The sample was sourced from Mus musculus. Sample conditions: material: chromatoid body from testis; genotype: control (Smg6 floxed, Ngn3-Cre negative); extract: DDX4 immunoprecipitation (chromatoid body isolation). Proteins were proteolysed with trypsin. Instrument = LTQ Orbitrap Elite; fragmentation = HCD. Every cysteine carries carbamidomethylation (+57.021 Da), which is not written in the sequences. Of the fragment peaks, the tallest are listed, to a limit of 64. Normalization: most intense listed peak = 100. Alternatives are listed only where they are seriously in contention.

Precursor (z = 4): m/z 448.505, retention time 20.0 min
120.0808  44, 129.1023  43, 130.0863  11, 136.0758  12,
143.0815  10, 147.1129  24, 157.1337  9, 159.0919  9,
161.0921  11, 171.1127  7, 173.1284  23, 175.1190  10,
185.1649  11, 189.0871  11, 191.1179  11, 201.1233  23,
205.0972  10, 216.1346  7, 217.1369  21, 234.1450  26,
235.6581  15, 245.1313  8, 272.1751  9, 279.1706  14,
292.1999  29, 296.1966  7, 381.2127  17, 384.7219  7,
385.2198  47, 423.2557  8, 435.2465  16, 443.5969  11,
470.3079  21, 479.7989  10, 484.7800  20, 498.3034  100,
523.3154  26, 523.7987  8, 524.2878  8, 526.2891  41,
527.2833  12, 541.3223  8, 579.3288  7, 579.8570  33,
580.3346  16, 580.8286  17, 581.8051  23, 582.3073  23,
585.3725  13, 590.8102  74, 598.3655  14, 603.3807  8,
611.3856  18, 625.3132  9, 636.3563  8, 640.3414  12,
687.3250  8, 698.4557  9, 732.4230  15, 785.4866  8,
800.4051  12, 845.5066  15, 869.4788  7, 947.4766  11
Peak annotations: 147.1129 [y(1) +K], 234.1450 [y(2) +S], 381.2127 [y(3) +F], 526.2891 [y(9)(2+)], 590.8102 [y(10)(2+) +E], 385.2198 [b(3) +LRD], 498.3034 [b(4) +L], 611.3856 [b(5) +I], 129.1023 [y(1)-H2O], 130.0863 [y(1)-NH3], 216.1346 [y(2)-H2O], 581.8051 [y(10)-H2O(2+)], 470.3079 [a(4)], 217.1369 [int. MI-CO], 245.1313 [int. MI], 120.0808 [imm(F)], 582.3073 [y(10)-H2O(2+) isotope]
Putative IDs: {"LRDLIEGNRVMIFSK": "high, 99%"}
PTMs: none
Formula: C79H135N23O22S
Intensity explained: 48%
Bond coverage: 7 of 14
Precursor neutral mass: 1789.991 Da
Stretches of unproven order: L1-D3, G7-I12